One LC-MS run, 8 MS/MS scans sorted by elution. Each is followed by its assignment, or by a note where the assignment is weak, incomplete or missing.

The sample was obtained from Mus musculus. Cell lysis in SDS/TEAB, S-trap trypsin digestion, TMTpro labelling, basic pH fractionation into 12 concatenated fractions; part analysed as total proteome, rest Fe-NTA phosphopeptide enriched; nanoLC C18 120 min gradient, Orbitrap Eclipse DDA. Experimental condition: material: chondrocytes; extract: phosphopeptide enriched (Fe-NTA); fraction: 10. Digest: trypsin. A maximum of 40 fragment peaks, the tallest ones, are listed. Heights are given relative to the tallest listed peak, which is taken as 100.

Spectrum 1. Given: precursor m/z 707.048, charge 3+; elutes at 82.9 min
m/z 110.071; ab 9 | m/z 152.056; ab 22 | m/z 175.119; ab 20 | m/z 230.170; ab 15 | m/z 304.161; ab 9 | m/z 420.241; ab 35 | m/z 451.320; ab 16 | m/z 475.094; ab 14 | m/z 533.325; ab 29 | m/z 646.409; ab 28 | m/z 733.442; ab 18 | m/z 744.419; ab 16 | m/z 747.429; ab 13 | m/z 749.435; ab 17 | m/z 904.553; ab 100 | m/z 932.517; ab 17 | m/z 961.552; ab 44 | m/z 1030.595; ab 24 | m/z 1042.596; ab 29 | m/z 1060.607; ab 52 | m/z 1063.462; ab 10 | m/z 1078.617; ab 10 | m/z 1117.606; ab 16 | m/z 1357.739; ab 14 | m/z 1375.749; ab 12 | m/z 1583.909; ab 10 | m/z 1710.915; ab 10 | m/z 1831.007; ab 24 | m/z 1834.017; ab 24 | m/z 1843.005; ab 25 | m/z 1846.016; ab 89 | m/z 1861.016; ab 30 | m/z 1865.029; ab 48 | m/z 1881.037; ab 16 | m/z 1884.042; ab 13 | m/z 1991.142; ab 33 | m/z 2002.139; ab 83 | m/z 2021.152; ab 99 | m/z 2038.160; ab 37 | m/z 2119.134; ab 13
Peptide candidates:
1. [TMTpro]-DLISLDSS[Phospho]PAK[TMTpro]ER: 95%
Calculated mass: 2118.1219 Da; Share of listed intensity explained: 33%; Protein: Transcription factor SOX-13 (Sox13, Q04891); Residues: 371-383
Peak identities:
m/z 110.071; ab 9; ion unknown | m/z 152.056; ab 22; ion unknown | m/z 175.119; ab 20; ion y(1) | m/z 230.170; ab 15; ion unknown | m/z 304.161; ab 9; ion y(2) | m/z 420.241; ab 35; ion b(1) | m/z 451.320; ab 16; ion unknown | m/z 475.094; ab 14; ion unknown | m/z 533.325; ab 29; ion b(2) | m/z 646.409; ab 28; ion b(3) | m/z 733.442; ab 18; ion b(4) | m/z 744.419; ab 16; ion unknown | m/z 747.429; ab 13; ion unknown | m/z 749.435; ab 17; ion unknown | m/z 904.553; ab 100; ion y(5) | m/z 932.517; ab 17; ion unknown | m/z 961.552; ab 44; ion b(6) | m/z 1030.595; ab 24; ion unknown | m/z 1042.596; ab 29; ion unknown | m/z 1060.607; ab 52; ion y(7)-H3PO4 | m/z 1063.462; ab 10; ion unknown | m/z 1078.617; ab 10; ion unknown | m/z 1117.606; ab 16; ion b(8)-H3PO4 | m/z 1357.739; ab 14; ion unknown | m/z 1375.749; ab 12; ion y(10)-H3PO4 | m/z 1583.909; ab 10; ion unknown | m/z 1710.915; ab 10; ion unknown | m/z 1831.007; ab 24; ion unknown | m/z 1834.017; ab 24; ion unknown | m/z 1843.005; ab 25; ion unknown | m/z 1846.016; ab 89; ion unknown | m/z 1861.016; ab 30; ion unknown | m/z 1865.029; ab 48; ion unknown | m/z 1881.037; ab 16; ion unknown | m/z 1884.042; ab 13; ion unknown | m/z 1991.142; ab 33; ion unknown | m/z 2002.139; ab 83; ion unknown | m/z 2021.152; ab 99; ion unknown | m/z 2038.160; ab 37; ion unknown | m/z 2119.134; ab 13; ion p

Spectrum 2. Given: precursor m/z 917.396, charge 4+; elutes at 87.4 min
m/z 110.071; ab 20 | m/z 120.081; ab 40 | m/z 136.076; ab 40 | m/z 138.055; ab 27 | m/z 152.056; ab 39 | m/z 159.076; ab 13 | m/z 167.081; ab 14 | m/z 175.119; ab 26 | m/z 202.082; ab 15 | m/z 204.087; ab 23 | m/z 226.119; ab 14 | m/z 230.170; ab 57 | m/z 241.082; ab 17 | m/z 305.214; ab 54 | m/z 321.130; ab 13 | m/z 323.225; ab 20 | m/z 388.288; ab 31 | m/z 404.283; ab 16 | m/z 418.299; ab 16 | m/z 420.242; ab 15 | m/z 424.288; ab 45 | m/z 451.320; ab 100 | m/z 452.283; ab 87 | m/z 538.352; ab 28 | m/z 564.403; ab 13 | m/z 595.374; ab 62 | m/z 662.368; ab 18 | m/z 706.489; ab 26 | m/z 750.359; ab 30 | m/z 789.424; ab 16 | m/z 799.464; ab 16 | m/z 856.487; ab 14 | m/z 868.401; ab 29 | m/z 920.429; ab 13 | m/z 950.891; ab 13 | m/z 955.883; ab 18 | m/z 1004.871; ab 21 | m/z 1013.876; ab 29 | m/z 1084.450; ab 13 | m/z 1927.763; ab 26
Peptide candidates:
1. [TMTpro]-DSQDT[Phospho]SAEQS[Phospho]DHDDEVASLASASGGFGSK[TMTpro]: 30%
2. [TMTpro]-DSQDTS[Phospho]AEQS[Phospho]DHDDEVASLASASGGFGSK[TMTpro]: 20%
3. [TMTpro]-DSQDT[Phospho]SAEQSDHDDEVASLASAS[Phospho]GGFGSK[TMTpro]: 5%
Too few site-determining ions to place the modification firmly.
Peak identities (best match):
m/z 110.071; ab 20; ion imm. H | m/z 120.081; ab 40; ion imm. F | m/z 136.076; ab 40; ion unknown | m/z 138.055; ab 27; ion unknown | m/z 152.056; ab 39; ion unknown | m/z 159.076; ab 13; ion unknown | m/z 167.081; ab 14; ion unknown | m/z 175.119; ab 26; ion unknown | m/z 202.082; ab 15; ion internal SGG | m/z 204.087; ab 23; ion unknown | m/z 226.119; ab 14; ion unknown | m/z 230.170; ab 57; ion unknown | m/z 241.082; ab 17; ion unknown | m/z 305.214; ab 54; ion tag ion | m/z 321.130; ab 13; ion unknown | m/z 323.225; ab 20; ion unknown | m/z 388.288; ab 31; ion unknown | m/z 404.283; ab 16; ion unknown | m/z 418.299; ab 16; ion unknown | m/z 420.242; ab 15; ion b(1) | m/z 424.288; ab 45; ion unknown | m/z 451.320; ab 100; ion y(1) | m/z 452.283; ab 87; ion unknown | m/z 538.352; ab 28; ion y(2) | m/z 564.403; ab 13; ion unknown | m/z 595.374; ab 62; ion y(3) | m/z 662.368; ab 18; ion unknown | m/z 706.489; ab 26; ion unknown | m/z 750.359; ab 30; ion b(4) | m/z 789.424; ab 16; ion unknown | m/z 799.464; ab 16; ion y(5) | m/z 856.487; ab 14; ion y(6) | m/z 868.401; ab 29; ion unknown | m/z 920.429; ab 13; ion b(6)-H3PO4 | m/z 950.891; ab 13; ion unknown | m/z 955.883; ab 18; ion unknown | m/z 1004.871; ab 21; ion unknown | m/z 1013.876; ab 29; ion b(15)-H3PO4 2+ | m/z 1084.450; ab 13; ion unknown | m/z 1927.763; ab 26; ion unknown

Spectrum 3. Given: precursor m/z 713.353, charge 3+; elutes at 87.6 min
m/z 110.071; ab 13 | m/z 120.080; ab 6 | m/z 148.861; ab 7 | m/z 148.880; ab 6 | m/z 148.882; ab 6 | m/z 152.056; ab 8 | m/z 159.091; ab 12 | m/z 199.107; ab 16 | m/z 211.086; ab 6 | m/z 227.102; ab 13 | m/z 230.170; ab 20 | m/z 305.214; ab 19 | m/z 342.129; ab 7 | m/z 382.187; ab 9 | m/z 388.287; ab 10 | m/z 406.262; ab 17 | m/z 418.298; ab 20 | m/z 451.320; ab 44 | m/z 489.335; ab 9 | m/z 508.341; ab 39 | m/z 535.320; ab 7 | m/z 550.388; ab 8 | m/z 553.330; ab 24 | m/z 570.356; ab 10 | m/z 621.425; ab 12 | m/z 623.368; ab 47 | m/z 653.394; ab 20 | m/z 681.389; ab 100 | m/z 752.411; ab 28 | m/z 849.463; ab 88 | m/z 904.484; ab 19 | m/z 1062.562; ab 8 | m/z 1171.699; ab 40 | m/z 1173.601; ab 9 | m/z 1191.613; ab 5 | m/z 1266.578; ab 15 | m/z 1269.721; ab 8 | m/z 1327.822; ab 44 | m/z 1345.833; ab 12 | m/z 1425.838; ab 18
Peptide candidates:
1. [TMTpro]-TFQPGS[Phospho]WTPEDGK[TMTpro]: 75%
2. [TMTpro]-TFQPGSWT[Phospho]PEDGK[TMTpro]: 20%
Too few site-determining ions to place the modification firmly.
Protein: NADH dehydrogenase [ubiquinone] 1 alpha subcomplex assembly factor 2 (Ndufaf2, Q59J78); Residues: 152-164
Peak identities (best match):
m/z 110.071; ab 13; ion unknown | m/z 120.080; ab 6; ion imm. F | m/z 148.861; ab 7; ion unknown | m/z 148.880; ab 6; ion unknown | m/z 148.882; ab 6; ion unknown | m/z 152.056; ab 8; ion unknown | m/z 159.091; ab 12; ion imm. W | m/z 199.107; ab 16; ion internal TP | m/z 211.086; ab 6; ion unknown | m/z 227.102; ab 13; ion internal PE | m/z 230.170; ab 20; ion unknown | m/z 305.214; ab 19; ion tag ion | m/z 342.129; ab 7; ion internal PED | m/z 382.187; ab 9; ion unknown | m/z 388.287; ab 10; ion unknown | m/z 406.262; ab 17; ion b(1) | m/z 418.298; ab 20; ion unknown | m/z 451.320; ab 44; ion y(1) | m/z 489.335; ab 9; ion unknown | m/z 508.341; ab 39; ion y(2) | m/z 535.320; ab 7; ion b(2)-H2O | m/z 550.388; ab 8; ion unknown | m/z 553.330; ab 24; ion b(2) | m/z 570.356; ab 10; ion unknown | m/z 621.425; ab 12; ion unknown | m/z 623.368; ab 47; ion y(3) | m/z 653.394; ab 20; ion a(3) | m/z 681.389; ab 100; ion b(3) | m/z 752.411; ab 28; ion y(4) | m/z 849.463; ab 88; ion y(5) | m/z 904.484; ab 19; ion b(6)-H3PO4 | m/z 1062.562; ab 8; ion unknown | m/z 1171.699; ab 40; ion unknown | m/z 1173.601; ab 9; ion unknown | m/z 1191.613; ab 5; ion b(8)-H3PO4 | m/z 1266.578; ab 15; ion unknown | m/z 1269.721; ab 8; ion unknown | m/z 1327.822; ab 44; ion unknown | m/z 1345.833; ab 12; ion unknown | m/z 1425.838; ab 18; ion unknown

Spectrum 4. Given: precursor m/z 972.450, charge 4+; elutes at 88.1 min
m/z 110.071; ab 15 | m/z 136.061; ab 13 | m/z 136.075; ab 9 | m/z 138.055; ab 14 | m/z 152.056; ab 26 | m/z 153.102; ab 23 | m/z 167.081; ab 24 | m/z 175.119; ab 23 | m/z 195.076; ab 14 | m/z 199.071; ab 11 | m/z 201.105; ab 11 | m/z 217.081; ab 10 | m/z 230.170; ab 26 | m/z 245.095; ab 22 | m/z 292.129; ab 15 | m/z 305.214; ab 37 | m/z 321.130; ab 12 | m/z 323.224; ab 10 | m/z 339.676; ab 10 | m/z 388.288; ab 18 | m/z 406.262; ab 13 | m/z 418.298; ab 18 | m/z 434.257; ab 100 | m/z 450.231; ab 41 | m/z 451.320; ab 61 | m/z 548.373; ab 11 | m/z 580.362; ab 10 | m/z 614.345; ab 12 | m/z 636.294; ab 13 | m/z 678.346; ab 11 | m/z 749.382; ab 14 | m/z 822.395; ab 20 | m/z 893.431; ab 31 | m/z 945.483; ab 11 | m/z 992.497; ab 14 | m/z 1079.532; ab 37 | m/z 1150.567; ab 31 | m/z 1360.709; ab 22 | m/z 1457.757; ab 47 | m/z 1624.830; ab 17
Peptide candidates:
1. [TMTpro]-EPM[Oxidation]AQQDSGQNTSVQPM[Oxidation]PS[Phospho]PPLASVASVADSSTR: 40%
2. [TMTpro]-EPM[Oxidation]AQQDS[Phospho]GQNTSVQPM[Oxidation]PSPPLASVASVADSSTR: 25%
3. [TMTpro]-EPM[Oxidation]AQQDSGQNTS[Phospho]VQPM[Oxidation]PSPPLASVASVADSSTR: 15%
4. [TMTpro]-EPM[Oxidation]AQQDSGQNT[Phospho]SVQPM[Oxidation]PSPPLASVASVADSSTR: 10%
Too few site-determining ions to place the modification firmly.
Protein: Death domain-associated protein 6 (Daxx, O35613); Residues: 651-684
Peak identities (best match):
m/z 110.071; ab 15; ion unknown | m/z 136.061; ab 13; ion unknown | m/z 136.075; ab 9; ion unknown | m/z 138.055; ab 14; ion unknown | m/z 152.056; ab 26; ion unknown | m/z 153.102; ab 23; ion unknown | m/z 167.081; ab 24; ion unknown | m/z 175.119; ab 23; ion y(1) | m/z 195.076; ab 14; ion unknown | m/z 199.071; ab 11; ion unknown | m/z 201.105; ab 11; ion unknown | m/z 217.081; ab 10; ion unknown | m/z 230.170; ab 26; ion unknown | m/z 245.095; ab 22; ion internal PM[Oxidation] | m/z 292.129; ab 15; ion unknown | m/z 305.214; ab 37; ion tag ion | m/z 321.130; ab 12; ion unknown | m/z 323.224; ab 10; ion unknown | m/z 339.676; ab 10; ion unknown | m/z 388.288; ab 18; ion unknown | m/z 406.262; ab 13; ion a(1) | m/z 418.298; ab 18; ion unknown | m/z 434.257; ab 100; ion b(1) | m/z 450.231; ab 41; ion y(4) | m/z 451.320; ab 61; ion unknown | m/z 548.373; ab 11; ion unknown | m/z 580.362; ab 10; ion unknown | m/z 614.345; ab 12; ion b(3)-CH4SO | m/z 636.294; ab 13; ion y(6) | m/z 678.346; ab 11; ion b(3) | m/z 749.382; ab 14; ion b(4) | m/z 822.395; ab 20; ion y(8) | m/z 893.431; ab 31; ion y(9) | m/z 945.483; ab 11; ion unknown | m/z 992.497; ab 14; ion y(10) | m/z 1079.532; ab 37; ion y(11) | m/z 1150.567; ab 31; ion y(12) | m/z 1360.709; ab 22; ion y(14) | m/z 1457.757; ab 47; ion y(15) | m/z 1624.830; ab 17; ion unknown

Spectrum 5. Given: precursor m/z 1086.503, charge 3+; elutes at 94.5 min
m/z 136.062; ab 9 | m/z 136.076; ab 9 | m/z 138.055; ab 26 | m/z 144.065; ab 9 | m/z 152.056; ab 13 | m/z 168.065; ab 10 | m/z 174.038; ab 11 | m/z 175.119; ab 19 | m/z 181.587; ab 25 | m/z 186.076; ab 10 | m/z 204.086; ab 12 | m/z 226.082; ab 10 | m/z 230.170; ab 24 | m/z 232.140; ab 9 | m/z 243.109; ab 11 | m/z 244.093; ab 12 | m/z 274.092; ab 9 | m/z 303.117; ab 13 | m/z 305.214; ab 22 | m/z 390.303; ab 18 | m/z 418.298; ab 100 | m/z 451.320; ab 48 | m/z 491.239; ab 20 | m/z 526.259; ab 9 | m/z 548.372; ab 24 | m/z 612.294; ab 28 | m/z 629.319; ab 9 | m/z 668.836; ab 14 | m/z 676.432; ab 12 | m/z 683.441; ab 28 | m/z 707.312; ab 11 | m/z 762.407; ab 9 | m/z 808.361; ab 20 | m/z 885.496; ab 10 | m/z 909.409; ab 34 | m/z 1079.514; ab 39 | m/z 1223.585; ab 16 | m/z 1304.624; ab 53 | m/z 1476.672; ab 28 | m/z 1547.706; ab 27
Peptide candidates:
1. [TMTpro]-LPS[Phospho]VSDENENQLAGDGPAGLTTSEGAMGR: 55%
2. [TMTpro]-LPSVS[Phospho]DENENQLAGDGPAGLTTSEGAMGR: 35%
Too few site-determining ions to place the modification firmly.
Protein: Consortin (Cnst, Q8CBC4); Residues: 32-60
Peak identities (best match):
m/z 136.062; ab 9; ion unknown | m/z 136.076; ab 9; ion unknown | m/z 138.055; ab 26; ion unknown | m/z 144.065; ab 9; ion unknown | m/z 152.056; ab 13; ion unknown | m/z 168.065; ab 10; ion unknown | m/z 174.038; ab 11; ion unknown | m/z 175.119; ab 19; ion y(1) | m/z 181.587; ab 25; ion unknown | m/z 186.076; ab 10; ion unknown | m/z 204.086; ab 12; ion unknown | m/z 226.082; ab 10; ion internal EN-H2O | m/z 230.170; ab 24; ion unknown | m/z 232.140; ab 9; ion y(2) | m/z 243.109; ab 11; ion internal NQ | m/z 244.093; ab 12; ion internal EN | m/z 274.092; ab 9; ion unknown | m/z 303.117; ab 13; ion unknown | m/z 305.214; ab 22; ion tag ion | m/z 390.303; ab 18; ion a(1) | m/z 418.298; ab 100; ion b(1) | m/z 451.320; ab 48; ion unknown | m/z 491.239; ab 20; ion y(5) | m/z 526.259; ab 9; ion unknown | m/z 548.372; ab 24; ion unknown | m/z 612.294; ab 28; ion unknown | m/z 629.319; ab 9; ion unknown | m/z 668.836; ab 14; ion unknown | m/z 676.432; ab 12; ion unknown | m/z 683.441; ab 28; ion b(4)-H3PO4 | m/z 707.312; ab 11; ion y(7) | m/z 762.407; ab 9; ion unknown | m/z 808.361; ab 20; ion y(8) | m/z 885.496; ab 10; ion b(6)-H3PO4 | m/z 909.409; ab 34; ion y(9) | m/z 1079.514; ab 39; ion y(11) | m/z 1223.585; ab 16; ion unknown | m/z 1304.624; ab 53; ion y(14) | m/z 1476.672; ab 28; ion y(16) | m/z 1547.706; ab 27; ion y(17)

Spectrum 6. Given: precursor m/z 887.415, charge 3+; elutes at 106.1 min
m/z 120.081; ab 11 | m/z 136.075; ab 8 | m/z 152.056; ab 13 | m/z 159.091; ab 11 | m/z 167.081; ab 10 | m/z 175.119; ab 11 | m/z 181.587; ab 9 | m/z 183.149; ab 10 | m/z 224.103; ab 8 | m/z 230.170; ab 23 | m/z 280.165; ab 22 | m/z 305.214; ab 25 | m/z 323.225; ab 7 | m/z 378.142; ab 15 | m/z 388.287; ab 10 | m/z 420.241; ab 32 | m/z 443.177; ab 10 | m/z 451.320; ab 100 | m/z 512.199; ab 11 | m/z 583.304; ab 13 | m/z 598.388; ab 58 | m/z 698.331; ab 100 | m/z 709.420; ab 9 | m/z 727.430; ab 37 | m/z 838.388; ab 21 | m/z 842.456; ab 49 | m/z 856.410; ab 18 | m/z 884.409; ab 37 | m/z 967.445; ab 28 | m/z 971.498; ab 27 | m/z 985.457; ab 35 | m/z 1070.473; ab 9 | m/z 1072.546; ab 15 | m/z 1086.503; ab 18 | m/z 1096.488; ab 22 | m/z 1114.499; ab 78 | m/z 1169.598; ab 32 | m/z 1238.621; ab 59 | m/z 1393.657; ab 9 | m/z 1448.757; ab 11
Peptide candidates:
1. [TMTpro]-DYDWTEPLS[Phospho]PTEDEFK[TMTpro]: 99%
Calculated mass: 2659.2228 Da; Share of listed intensity explained: 86%; Protein: Dipeptidyl peptidase 9 (Dpp9, Q8BVG4); Residues: 464-479
Peak identities:
m/z 120.081; ab 11; ion imm. F | m/z 136.075; ab 8; ion imm. Y | m/z 152.056; ab 13; ion unknown | m/z 159.091; ab 11; ion imm. W | m/z 167.081; ab 10; ion unknown | m/z 175.119; ab 11; ion unknown | m/z 181.587; ab 9; ion unknown | m/z 183.149; ab 10; ion unknown | m/z 224.103; ab 8; ion unknown | m/z 230.170; ab 23; ion unknown | m/z 280.165; ab 22; ion unknown | m/z 305.214; ab 25; ion tag ion | m/z 323.225; ab 7; ion unknown | m/z 378.142; ab 15; ion internal PLS[Phospho] | m/z 388.287; ab 10; ion unknown | m/z 420.241; ab 32; ion b(1) | m/z 443.177; ab 10; ion internal PTED | m/z 451.320; ab 100; ion y(1) | m/z 512.199; ab 11; ion unknown | m/z 583.304; ab 13; ion b(2) | m/z 598.388; ab 58; ion y(2) | m/z 698.331; ab 100; ion b(3) | m/z 709.420; ab 9; ion y(3)-H2O | m/z 727.430; ab 37; ion y(3) | m/z 838.388; ab 21; ion y(11) 2+ | m/z 842.456; ab 49; ion y(4) | m/z 856.410; ab 18; ion a(4) | m/z 884.409; ab 37; ion b(4) | m/z 967.445; ab 28; ion b(5)-H2O | m/z 971.498; ab 27; ion y(5) | m/z 985.457; ab 35; ion b(5) | m/z 1070.473; ab 9; ion unknown | m/z 1072.546; ab 15; ion y(6) | m/z 1086.503; ab 18; ion a(6) | m/z 1096.488; ab 22; ion b(6)-H2O | m/z 1114.499; ab 78; ion b(6) | m/z 1169.598; ab 32; ion y(7) | m/z 1238.621; ab 59; ion y(8)-H3PO4 | m/z 1393.657; ab 9; ion b(9)-H3PO4 | m/z 1448.757; ab 11; ion y(10)-H3PO4

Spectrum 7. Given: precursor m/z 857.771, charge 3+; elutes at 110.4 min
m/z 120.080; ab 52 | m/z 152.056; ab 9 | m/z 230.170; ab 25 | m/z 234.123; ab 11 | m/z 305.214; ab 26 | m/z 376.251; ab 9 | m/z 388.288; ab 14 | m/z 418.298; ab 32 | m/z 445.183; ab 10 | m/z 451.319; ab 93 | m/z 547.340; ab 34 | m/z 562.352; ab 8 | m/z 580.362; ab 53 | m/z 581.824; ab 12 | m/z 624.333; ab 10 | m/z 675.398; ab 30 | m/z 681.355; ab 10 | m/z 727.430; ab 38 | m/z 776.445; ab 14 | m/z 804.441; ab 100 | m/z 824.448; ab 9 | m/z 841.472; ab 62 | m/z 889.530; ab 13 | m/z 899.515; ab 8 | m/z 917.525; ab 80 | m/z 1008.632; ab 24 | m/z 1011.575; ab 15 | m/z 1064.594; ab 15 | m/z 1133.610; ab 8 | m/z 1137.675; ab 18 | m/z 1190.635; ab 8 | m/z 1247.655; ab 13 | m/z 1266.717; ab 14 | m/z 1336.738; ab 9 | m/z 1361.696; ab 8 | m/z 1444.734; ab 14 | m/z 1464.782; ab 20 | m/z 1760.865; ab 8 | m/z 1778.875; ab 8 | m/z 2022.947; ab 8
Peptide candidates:
1. [TMTpro]-LEQELFS[Phospho]GGNTGINFEK[TMTpro]: 99%
Calculated mass: 2570.2915 Da; Share of listed intensity explained: 75%
Peak identities:
m/z 120.080; ab 52; ion imm. F | m/z 152.056; ab 9; ion unknown | m/z 230.170; ab 25; ion unknown | m/z 234.123; ab 11; ion unknown | m/z 305.214; ab 26; ion tag ion | m/z 376.251; ab 9; ion unknown | m/z 388.288; ab 14; ion unknown | m/z 418.298; ab 32; ion b(1) | m/z 445.183; ab 10; ion unknown | m/z 451.319; ab 93; ion y(1) | m/z 547.340; ab 34; ion b(2) | m/z 562.352; ab 8; ion y(2)-H2O | m/z 580.362; ab 53; ion y(2) | m/z 581.824; ab 12; ion unknown | m/z 624.333; ab 10; ion unknown | m/z 675.398; ab 30; ion b(3) | m/z 681.355; ab 10; ion unknown | m/z 727.430; ab 38; ion y(3) | m/z 776.445; ab 14; ion a(4) | m/z 804.441; ab 100; ion b(4) | m/z 824.448; ab 9; ion y(4)-NH3 | m/z 841.472; ab 62; ion y(4) | m/z 889.530; ab 13; ion a(5) | m/z 899.515; ab 8; ion b(5)-H2O | m/z 917.525; ab 80; ion b(5) | m/z 1008.632; ab 24; ion unknown | m/z 1011.575; ab 15; ion y(6) | m/z 1064.594; ab 15; ion b(6) | m/z 1133.610; ab 8; ion b(7)-H3PO4 | m/z 1137.675; ab 18; ion unknown | m/z 1190.635; ab 8; ion b(8)-H3PO4 | m/z 1247.655; ab 13; ion b(9)-H3PO4 | m/z 1266.717; ab 14; ion unknown | m/z 1336.738; ab 9; ion unknown | m/z 1361.696; ab 8; ion b(10)-H3PO4 | m/z 1444.734; ab 14; ion unknown | m/z 1464.782; ab 20; ion unknown | m/z 1760.865; ab 8; ion unknown | m/z 1778.875; ab 8; ion unknown | m/z 2022.947; ab 8; ion unknown

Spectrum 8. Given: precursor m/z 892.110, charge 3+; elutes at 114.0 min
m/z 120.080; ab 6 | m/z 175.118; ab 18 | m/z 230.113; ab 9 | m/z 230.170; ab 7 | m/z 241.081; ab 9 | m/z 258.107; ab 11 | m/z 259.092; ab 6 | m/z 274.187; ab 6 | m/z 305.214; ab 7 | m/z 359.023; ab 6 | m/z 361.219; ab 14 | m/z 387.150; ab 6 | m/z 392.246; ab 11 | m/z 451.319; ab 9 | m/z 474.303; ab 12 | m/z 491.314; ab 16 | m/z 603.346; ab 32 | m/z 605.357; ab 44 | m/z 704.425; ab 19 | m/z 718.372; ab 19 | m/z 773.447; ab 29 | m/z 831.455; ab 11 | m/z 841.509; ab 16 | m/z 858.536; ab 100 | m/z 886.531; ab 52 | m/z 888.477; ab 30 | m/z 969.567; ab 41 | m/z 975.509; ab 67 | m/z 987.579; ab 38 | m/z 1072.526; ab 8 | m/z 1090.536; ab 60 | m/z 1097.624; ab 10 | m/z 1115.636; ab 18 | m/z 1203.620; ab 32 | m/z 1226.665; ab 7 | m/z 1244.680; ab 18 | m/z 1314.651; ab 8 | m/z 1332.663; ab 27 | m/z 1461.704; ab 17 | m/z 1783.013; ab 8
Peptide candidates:
1. [TMTpro]-SVNVS[Phospho]LTQEELDSGLDELSVR: 95%
Calculated mass: 2673.3071 Da; Share of listed intensity explained: 76%; Protein: PALM2-AKAP2 fusion protein (Pakap, O54931); Residues: 678-698
Peak identities:
m/z 120.080; ab 6; ion unknown | m/z 175.118; ab 18; ion y(1) | m/z 230.113; ab 9; ion internal TQ | m/z 230.170; ab 7; ion unknown | m/z 241.081; ab 9; ion internal EE-H2O | m/z 258.107; ab 11; ion internal QE | m/z 259.092; ab 6; ion internal EE | m/z 274.187; ab 6; ion y(2) | m/z 305.214; ab 7; ion tag ion | m/z 359.023; ab 6; ion unknown | m/z 361.219; ab 14; ion y(3) | m/z 387.150; ab 6; ion internal QEE | m/z 392.246; ab 11; ion b(1) | m/z 451.319; ab 9; ion unknown | m/z 474.303; ab 12; ion y(4) | m/z 491.314; ab 16; ion b(2) | m/z 603.346; ab 32; ion y(5) | m/z 605.357; ab 44; ion b(3) | m/z 704.425; ab 19; ion b(4) | m/z 718.372; ab 19; ion y(6) | m/z 773.447; ab 29; ion b(5)-H3PO4 | m/z 831.455; ab 11; ion y(7) | m/z 841.509; ab 16; ion unknown | m/z 858.536; ab 100; ion unknown | m/z 886.531; ab 52; ion b(6)-H3PO4 | m/z 888.477; ab 30; ion y(8) | m/z 969.567; ab 41; ion unknown | m/z 975.509; ab 67; ion y(9) | m/z 987.579; ab 38; ion b(7)-H3PO4 | m/z 1072.526; ab 8; ion y(10)-H2O | m/z 1090.536; ab 60; ion y(10) | m/z 1097.624; ab 10; ion unknown | m/z 1115.636; ab 18; ion b(8)-H3PO4 | m/z 1203.620; ab 32; ion y(11) | m/z 1226.665; ab 7; ion unknown | m/z 1244.680; ab 18; ion b(9)-H3PO4 | m/z 1314.651; ab 8; ion y(12)-H2O | m/z 1332.663; ab 27; ion y(12) | m/z 1461.704; ab 17; ion y(13) | m/z 1783.013; ab 8; ion unknown